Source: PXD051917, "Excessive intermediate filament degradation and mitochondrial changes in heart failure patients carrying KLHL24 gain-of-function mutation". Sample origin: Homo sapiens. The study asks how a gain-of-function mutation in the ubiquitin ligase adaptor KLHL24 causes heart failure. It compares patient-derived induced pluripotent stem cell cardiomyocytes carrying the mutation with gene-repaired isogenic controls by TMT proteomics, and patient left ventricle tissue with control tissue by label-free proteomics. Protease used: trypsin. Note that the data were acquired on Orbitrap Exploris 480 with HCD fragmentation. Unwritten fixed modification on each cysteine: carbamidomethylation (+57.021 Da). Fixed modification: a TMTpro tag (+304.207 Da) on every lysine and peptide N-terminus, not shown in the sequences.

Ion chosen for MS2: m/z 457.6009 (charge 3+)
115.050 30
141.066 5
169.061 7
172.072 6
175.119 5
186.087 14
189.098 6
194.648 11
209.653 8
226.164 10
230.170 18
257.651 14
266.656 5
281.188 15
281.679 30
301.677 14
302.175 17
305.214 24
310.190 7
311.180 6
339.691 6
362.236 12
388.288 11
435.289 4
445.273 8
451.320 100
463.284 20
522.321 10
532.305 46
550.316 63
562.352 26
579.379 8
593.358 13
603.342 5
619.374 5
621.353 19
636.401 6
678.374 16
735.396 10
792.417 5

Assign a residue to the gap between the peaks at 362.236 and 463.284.
Observed difference: 101.048. Matching residue: threonine (T). Residue mass: 101.048.

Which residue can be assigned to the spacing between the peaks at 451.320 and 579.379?
Taking the difference yields 128.059, in agreement with glutamine (Q), residue mass 128.059.

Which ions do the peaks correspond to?
y1 +K (451.320), y1^2 (226.164), y2 +Q (579.379), y3 +G (636.401), b1 +G (362.236), b2 +T (463.284), b3 +S (550.316), b4 +A (621.353), b5 +G (678.374), b6 +G (735.396), b7 +G (792.417), y2-NH3 (562.352), y2-NH3^2 (281.679), y3-NH3 (619.374), y3-NH3^2 (310.190), b2-H2O (445.273), b3-H2O (532.305), b4-H2O (603.342), a2 (435.289), a3 (522.321), a4 (593.358), int GG (115.050), int GGG (172.072), int GQ (186.087), tag ion (305.214)

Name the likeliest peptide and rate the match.
1. GTSAGGGQK: 99%